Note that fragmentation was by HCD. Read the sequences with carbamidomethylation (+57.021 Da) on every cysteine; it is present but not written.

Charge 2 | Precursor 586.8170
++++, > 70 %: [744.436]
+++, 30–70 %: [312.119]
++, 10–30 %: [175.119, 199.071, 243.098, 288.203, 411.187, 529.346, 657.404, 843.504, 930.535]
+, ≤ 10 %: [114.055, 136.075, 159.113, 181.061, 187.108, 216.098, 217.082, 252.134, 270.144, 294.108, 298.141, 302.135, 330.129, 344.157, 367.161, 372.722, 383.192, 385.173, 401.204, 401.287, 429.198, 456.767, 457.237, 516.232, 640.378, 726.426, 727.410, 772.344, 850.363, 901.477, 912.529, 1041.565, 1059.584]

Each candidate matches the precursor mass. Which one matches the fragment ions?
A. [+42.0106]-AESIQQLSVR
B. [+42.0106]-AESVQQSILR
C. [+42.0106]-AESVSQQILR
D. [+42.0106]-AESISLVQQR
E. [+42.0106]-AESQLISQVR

Answer: C

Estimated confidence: 99%
Annotation:
114.055: b1+
159.113: internal SV-CO
175.119: y1+
187.108: internal SV
199.071: internal ES-H2O
216.098: internal SQ
217.082: internal ES
243.098: b2+
288.203: y2+
302.135: a3+
312.119: b3-H2O+
330.129: b3+
344.157: internal SQQ
372.722: y6++
401.204: a4+
401.287: y3+
411.187: b4-H2O+
429.198: b4+
456.767: y8-H2O++
457.237: internal SQQI
516.232: b5+
529.346: y4+
640.378: y5-NH3+
657.404: y5+
726.426: y6-H2O+
727.410: y6-NH3+
744.436: y6+
772.344: b7+
843.504: y7+
912.529: y8-H2O+
930.535: y8+
1041.565: y9-H2O+
1059.584: y9+